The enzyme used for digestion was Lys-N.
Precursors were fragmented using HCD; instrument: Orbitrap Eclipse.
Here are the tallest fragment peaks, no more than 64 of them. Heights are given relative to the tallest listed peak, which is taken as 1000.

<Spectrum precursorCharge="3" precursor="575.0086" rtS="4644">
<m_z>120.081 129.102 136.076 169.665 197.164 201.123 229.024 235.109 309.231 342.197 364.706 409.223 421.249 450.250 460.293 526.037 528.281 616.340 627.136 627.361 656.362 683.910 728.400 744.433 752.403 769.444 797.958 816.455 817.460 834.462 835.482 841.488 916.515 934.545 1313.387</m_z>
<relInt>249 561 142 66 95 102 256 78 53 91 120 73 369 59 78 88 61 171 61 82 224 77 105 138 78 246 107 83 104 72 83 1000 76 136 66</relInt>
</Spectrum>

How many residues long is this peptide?
Length: 15 residues.

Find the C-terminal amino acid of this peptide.
L/I (leucine or isoleucine).

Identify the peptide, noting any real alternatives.
KDILADLIPKEQARI - 0.99

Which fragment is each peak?
| m/z | ion |
|---|---|
| 421.249 | y7^2 |
| 616.340 | y5 |
| 627.361 | y11^2 |
| 656.362 | b6 |
| 683.910 | y12^2 |
| 744.433 | y6 |
| 769.444 | b7 |
| 797.958 | y14^2 |
| 841.488 | y7 |